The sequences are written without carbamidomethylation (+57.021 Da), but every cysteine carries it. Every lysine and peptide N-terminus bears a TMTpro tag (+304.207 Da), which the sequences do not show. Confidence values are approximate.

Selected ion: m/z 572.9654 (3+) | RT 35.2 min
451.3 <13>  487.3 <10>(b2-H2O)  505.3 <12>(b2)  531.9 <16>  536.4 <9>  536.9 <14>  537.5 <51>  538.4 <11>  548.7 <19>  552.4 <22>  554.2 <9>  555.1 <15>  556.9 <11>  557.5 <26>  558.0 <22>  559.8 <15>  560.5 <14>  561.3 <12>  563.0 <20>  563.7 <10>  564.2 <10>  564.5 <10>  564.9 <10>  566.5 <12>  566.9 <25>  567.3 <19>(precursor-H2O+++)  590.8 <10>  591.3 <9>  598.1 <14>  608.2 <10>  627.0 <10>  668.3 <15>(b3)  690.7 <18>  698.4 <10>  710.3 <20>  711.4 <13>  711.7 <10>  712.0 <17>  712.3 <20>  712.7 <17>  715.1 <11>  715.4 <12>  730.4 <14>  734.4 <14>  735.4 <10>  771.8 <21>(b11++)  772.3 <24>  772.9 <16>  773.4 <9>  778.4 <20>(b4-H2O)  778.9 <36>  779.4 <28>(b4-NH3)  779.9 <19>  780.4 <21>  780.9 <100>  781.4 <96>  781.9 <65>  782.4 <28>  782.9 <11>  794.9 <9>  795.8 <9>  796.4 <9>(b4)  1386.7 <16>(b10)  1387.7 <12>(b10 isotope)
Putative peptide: ISYQSSSAEERR, probability 0.90
Chemical formula: C65[13C]7H118N20[15N]2O26; Theoretical neutral mass: 1715.8763 Da; Precursor error: -1.1 ppm; Share of listed intensity explained: 13%

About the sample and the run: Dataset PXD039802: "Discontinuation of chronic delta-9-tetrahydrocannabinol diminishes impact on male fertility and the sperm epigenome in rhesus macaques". Material from Macaca mulatta was analysed. Experimental condition: run type: fraction series; material: seminal fluid; mixed conditions: pre-THC, moderate THC, heavy THC and post-discontinuation samples plus pooled reference. Digest: trypsin. Spectra from Orbitrap Fusion. Fragment masses are of low resolution, good to about 0.5 m/z.